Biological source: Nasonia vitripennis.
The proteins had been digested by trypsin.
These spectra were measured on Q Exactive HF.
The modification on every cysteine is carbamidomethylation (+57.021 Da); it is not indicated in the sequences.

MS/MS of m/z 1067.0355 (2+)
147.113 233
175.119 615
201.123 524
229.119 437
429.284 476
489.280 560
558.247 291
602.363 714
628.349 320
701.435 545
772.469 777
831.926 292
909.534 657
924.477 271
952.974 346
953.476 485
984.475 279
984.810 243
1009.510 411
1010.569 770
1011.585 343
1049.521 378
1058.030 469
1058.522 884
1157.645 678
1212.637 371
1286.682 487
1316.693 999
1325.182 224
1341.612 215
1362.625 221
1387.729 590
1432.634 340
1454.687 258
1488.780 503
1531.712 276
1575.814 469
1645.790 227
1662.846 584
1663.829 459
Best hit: DLGGQSSTTEFTHAVINSLR, probability 99%
Molecular formula: C90H145N27O33
Monoisotopic mass: 2132.0498 Da
Cleavages seen: 16 of 19
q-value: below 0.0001
Precursor neutral mass: 2132.056 Da
Stretches of unproven order: G4-Q5, N17-L19
Annotated peaks: 175.12 is y1; 201.12 is a2; 229.12 is b2; 489.28 is y4; 558.25 is b6; 602.36 is y5; 701.44 is y6; 772.47 is y7; 831.93 is y15++; 909.53 is y8; 924.48 is y17++; 952.97 is y18++; 953.48 is y18++ 13C; 1009.51 is y19++; 1010.57 is y9; 1058.03 is precursor-H2O++; 1058.52 is precursor-NH3++; 1157.65 is y10; 1286.68 is y11; 1387.73 is y12; 1432.63 is b14; 1488.78 is y13; 1531.71 is b15; 1575.81 is y14; 1645.79 is y15-NH3; 1662.85 is y15